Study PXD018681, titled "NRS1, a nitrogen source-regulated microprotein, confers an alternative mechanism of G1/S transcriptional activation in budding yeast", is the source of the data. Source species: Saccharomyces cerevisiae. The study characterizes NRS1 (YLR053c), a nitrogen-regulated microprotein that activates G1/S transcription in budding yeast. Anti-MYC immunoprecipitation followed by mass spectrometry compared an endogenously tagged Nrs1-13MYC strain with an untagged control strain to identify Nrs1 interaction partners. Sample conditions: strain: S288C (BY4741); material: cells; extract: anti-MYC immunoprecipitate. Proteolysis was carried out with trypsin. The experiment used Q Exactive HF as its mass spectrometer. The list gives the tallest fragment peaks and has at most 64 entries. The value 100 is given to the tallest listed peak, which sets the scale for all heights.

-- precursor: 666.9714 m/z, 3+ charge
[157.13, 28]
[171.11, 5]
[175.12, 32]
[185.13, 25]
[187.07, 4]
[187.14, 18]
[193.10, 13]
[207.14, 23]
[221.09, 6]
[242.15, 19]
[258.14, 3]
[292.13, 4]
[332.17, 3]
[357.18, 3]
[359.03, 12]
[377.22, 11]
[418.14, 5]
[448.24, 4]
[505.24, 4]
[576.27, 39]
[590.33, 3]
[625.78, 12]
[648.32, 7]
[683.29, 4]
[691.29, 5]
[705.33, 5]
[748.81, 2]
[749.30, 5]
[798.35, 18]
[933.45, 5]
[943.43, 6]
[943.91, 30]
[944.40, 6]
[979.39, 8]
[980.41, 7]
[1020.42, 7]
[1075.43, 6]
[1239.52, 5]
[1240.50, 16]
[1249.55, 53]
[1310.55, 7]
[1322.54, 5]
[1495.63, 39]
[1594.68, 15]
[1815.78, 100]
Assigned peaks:
1249.55,y12
1495.63,y14
576.27,y5
175.12,y1
157.13,a2
185.13,b2
242.15,b3
1594.68,y15
193.10,internal GY-CO
221.09,internal GY
691.29,y6
505.24,y4
292.13,internal AGY
187.07,internal DA
Plausible peptides:
1) IAGYVMDNRSGGSDASQDR 0.99
PTMs: none
Theoretical neutral mass: 1997.8861 Da
Share of listed intensity explained: 45%
Species: Saccharomyces cerevisiae
Order not shown by the fragments: I1-A2, M6-D7, N8-S13, S16-D18